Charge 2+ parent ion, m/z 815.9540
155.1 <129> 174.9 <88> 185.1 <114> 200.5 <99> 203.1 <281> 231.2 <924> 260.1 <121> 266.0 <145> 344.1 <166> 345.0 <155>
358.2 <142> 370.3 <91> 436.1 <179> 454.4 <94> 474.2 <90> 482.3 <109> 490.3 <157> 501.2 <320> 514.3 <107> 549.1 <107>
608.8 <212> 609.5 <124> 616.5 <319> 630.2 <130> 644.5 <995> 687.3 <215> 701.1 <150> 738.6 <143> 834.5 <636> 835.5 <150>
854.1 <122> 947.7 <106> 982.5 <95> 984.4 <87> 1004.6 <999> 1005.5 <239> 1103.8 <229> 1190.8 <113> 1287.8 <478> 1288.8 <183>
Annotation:
mz,ion
174.9,y_1
501.2,y_5
616.5,y_6
687.3,y_7
834.5,y_8
947.7,y_9
474.2,y_9^2
1004.6,y_10
1103.8,y_11
1190.8,y_12
1287.8,y_13
644.5,y_13^2
701.1,y_14^2
231.2,b_2
344.1,b_3
609.5,b_6-H2O
203.1,a_2
835.5,y_8 iso1
1005.5,y_10 iso1
1288.8,y_13 iso1
Assignment: VMLPSVGLFADGVAVR
Confidence: 99%
PTMs: none
Elemental formula: C74H123N19O20S
Precursor mass error: +1.3 ppm
Matched intensity: 73%
Backbone bonds with an ion: 11 of 15
Precursor neutral mass: 1629.893 Da
Order not fixed by the main ion series: V1-M2, G12-V15

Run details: The sample analysed here came from Methylorubrum extorquens PA1. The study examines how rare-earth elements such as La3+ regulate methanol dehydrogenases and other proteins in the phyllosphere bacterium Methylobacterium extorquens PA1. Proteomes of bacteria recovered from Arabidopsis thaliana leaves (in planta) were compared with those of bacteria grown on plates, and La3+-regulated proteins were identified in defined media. Experimental condition: strain: PA1; material: bacterial cells. enzyme=trypsin. MS/MS on Orbitrap Fusion, fragmentation by HCD. MS2 resolution: low (0.5 m/z tolerance).